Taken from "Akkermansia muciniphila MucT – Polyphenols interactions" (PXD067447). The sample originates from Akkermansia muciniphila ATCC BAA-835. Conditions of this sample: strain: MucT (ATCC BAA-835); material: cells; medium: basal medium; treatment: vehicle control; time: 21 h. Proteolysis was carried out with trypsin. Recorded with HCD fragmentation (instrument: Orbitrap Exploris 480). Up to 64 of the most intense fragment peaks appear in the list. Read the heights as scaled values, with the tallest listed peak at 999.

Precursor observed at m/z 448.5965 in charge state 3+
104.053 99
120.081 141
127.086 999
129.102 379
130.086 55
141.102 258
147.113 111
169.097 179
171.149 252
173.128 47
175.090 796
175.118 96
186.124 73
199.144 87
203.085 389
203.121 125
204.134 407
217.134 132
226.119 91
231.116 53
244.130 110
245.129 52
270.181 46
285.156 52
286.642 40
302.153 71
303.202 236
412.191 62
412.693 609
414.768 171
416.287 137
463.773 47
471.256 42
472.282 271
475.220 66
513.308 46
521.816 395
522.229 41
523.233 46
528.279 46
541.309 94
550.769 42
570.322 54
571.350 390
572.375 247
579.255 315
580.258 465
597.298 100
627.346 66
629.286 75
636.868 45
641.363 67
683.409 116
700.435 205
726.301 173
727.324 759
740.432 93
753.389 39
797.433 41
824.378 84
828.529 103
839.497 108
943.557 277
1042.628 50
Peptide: AMVVDKQGVIVGK 0.99
PTMs: none
Formula: C59H106N16O17S
Calculated mass: 1342.7643 Da
Error: +2.5 ppm
Cleavages seen: 11 of 12
Source protein: L-fuculokinase (fucK, B2UN37)
Location: 15-27
Organism: Akkermansia muciniphila
Precursor neutral mass: 1342.768 Da
Stretches of unproven order: G8-V9
Peak labels: 147.113: y1 | 204.134: y2 | 303.202: y3 | 416.287: y4 | 572.375: y6 | 700.435: y7 | 828.529: y8 | 414.768: y8++ | 943.557: y9 | 472.282: y9++ | 1042.628: y10 | 521.816: y10++ | 571.350: y11++ | 636.868: y12++ | 203.085: b2 | 302.153: b3 | 129.102: y1-H2O | 130.086: y1-NH3 | 186.124: y2-H2O | 683.409: y7-NH3 | 463.773: y9-NH3++ | 513.308: y10-NH3++ | 175.090: a2 | 171.149: internal-VV-CO | 199.144: internal-VV | 203.121: internal-MV-CO | 231.116: internal-MV | 244.130: internal-DK | 270.181: internal-GVI | 285.156: internal-QGV | 471.256: internal-VDKQ | 104.053: immonium M